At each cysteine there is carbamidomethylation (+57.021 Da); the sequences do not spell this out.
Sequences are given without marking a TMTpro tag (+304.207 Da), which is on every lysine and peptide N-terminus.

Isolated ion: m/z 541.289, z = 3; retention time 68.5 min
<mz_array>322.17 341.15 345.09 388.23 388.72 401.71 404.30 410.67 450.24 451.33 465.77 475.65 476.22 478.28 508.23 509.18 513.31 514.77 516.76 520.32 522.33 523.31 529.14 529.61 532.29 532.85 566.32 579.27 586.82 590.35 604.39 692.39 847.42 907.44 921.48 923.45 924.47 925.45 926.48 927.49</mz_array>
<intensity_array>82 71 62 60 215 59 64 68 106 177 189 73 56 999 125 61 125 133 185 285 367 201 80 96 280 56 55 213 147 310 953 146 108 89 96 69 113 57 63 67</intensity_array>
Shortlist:
1. AVDPDQLEQFR - 0.99
Modifications: only the fixed ones | Formula: C65[13C]7H113N17[15N]2O23 | Share of listed intensity explained: 29% | Bond coverage: 6 of 10 | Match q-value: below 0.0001 | Taxon: Streptomyces formicae
Labelled peaks: 522.33 b7++ | 590.35 b3 | 579.27 y4 | 465.77 b6++ | 516.76 y8++ | 586.82 b8++ | 692.39 y5 | 513.31 b7-H2O++ | 450.24 y3 | 322.17 y2 | 410.67 y6++

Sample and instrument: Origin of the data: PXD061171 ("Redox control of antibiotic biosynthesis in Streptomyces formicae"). The sample comes from Streptomyces formicae. Sample details: material: whole-cell biomass; medium: SFM agar; time: 5 days growth. Digestion of the proteins employed trypsin. Setup: Orbitrap Eclipse, CID. The fragment scans are low resolution (about ±0.5 m/z).